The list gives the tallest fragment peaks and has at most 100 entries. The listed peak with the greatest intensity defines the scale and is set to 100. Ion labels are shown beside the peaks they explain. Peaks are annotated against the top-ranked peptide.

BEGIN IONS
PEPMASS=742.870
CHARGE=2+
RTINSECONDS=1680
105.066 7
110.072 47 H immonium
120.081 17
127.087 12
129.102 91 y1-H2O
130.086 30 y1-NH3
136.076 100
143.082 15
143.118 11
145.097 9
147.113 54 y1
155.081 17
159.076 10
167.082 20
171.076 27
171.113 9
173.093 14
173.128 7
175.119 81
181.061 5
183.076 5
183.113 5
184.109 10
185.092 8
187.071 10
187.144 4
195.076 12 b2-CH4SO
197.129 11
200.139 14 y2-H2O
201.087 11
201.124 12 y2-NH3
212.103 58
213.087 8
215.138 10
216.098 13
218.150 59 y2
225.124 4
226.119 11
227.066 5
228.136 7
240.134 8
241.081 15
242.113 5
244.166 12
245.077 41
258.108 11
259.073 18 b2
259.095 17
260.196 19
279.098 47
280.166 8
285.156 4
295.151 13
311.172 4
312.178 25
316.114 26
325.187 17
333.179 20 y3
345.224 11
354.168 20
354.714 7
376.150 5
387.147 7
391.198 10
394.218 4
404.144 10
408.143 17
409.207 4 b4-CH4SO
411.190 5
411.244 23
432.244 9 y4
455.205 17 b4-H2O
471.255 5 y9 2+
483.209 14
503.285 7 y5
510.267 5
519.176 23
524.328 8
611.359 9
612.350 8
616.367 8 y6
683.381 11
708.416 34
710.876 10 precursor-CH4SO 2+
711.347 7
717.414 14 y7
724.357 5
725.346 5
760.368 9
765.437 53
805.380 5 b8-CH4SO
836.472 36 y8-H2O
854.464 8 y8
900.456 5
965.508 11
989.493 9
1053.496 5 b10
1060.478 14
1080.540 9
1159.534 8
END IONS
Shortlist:
1) [Gln->pyro-Glu]-QM[Oxidation]LTASHTLAVDAK - confident
Modifications: cyclisation to pyroglutamate on the N-terminus and oxidation on M2; Calculated mass: 1483.7341 Da; Order taken from the database: Q1-M2, L3-A5

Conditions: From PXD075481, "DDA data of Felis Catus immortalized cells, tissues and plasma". Sampled organism(s): Felis catus. The sample: material: brain tissue; health: healthy. Proteins were subjected to digestion with trypsin. Mass spectrometer: Q Exactive HF. Fragmentation method: HCD.